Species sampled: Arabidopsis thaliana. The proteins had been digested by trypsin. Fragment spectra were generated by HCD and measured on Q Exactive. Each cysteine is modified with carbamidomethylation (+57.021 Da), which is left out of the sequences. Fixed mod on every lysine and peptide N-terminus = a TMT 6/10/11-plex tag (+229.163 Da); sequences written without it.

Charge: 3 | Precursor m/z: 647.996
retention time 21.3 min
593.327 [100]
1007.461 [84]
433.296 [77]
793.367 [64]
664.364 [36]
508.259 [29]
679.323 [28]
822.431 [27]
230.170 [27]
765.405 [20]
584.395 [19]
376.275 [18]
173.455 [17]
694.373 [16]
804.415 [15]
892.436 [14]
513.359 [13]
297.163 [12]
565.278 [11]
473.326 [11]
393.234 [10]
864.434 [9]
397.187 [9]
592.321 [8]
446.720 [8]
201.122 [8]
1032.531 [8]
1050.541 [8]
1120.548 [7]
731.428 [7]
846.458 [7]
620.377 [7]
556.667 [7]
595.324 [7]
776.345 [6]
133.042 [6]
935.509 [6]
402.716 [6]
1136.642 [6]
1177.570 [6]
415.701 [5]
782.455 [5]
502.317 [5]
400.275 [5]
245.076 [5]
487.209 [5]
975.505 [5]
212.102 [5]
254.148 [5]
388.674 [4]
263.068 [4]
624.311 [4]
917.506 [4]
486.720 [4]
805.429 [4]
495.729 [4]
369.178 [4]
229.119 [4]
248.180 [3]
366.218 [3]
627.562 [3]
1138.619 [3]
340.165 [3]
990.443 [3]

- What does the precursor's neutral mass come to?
  The calculation (m/z − 1.00728) × 3 returns 1940.966 Da.

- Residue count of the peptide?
  Residue count: 14.

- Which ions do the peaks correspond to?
  imm(C(cam)) = 133.042; internal-DL-CO = 201.122; internal-DL = 229.119; cleaved tag = 230.170; y3++ = 297.163; y1 = 376.275; b1 = 393.234; y6-H2O++ = 402.716; y2 = 433.296; b2 = 508.259; b3 = 565.278; y3 = 593.327; y4 = 664.364; b4 = 679.323; y5 = 765.405; b5-NH3 = 776.345; b5 = 793.367; y6-H2O = 804.415; y6 = 822.431; a6 = 864.434; b6 = 892.436; y7-H2O = 917.506; y7 = 935.509; b7-NH3 = 990.443; b7 = 1007.461; y8-H2O = 1032.531; y8 = 1050.541; b8 = 1120.548; b9 = 1177.570

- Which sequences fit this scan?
  YN(+0.98)GNNVDLGTACGK, probability 99%

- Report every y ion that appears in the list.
  y1, y2, y3, y4, y5, y6, y7 and y8.